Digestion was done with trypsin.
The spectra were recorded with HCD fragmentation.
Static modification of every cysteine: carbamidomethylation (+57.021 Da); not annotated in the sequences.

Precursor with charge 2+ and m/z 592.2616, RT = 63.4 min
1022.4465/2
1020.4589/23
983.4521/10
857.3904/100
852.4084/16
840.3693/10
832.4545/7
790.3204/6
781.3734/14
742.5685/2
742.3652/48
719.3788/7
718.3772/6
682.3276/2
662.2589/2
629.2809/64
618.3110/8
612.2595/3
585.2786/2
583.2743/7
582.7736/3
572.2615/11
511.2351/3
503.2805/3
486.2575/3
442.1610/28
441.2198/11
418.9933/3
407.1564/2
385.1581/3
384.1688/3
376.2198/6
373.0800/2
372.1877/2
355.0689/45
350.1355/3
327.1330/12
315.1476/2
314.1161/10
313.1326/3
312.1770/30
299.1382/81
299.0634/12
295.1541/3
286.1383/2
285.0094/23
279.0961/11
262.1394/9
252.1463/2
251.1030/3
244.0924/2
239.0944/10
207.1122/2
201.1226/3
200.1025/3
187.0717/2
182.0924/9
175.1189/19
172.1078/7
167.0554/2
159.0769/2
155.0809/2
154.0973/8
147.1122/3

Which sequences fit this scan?
YYDLGMEHR
Match confidence: confident, 99%

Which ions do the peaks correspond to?
857.39  y7
299.14  a2
629.28  y5
742.37  y6
312.18  y2
442.16  b3
1020.46  y8
175.12  y1
327.13  b2
441.22  y3
279.10  int YD
572.26  y4
840.37  y7-17
251.10  int YD-28
295.15  y2-17
612.26  b5
286.14  int DLG
315.15  y5(2+)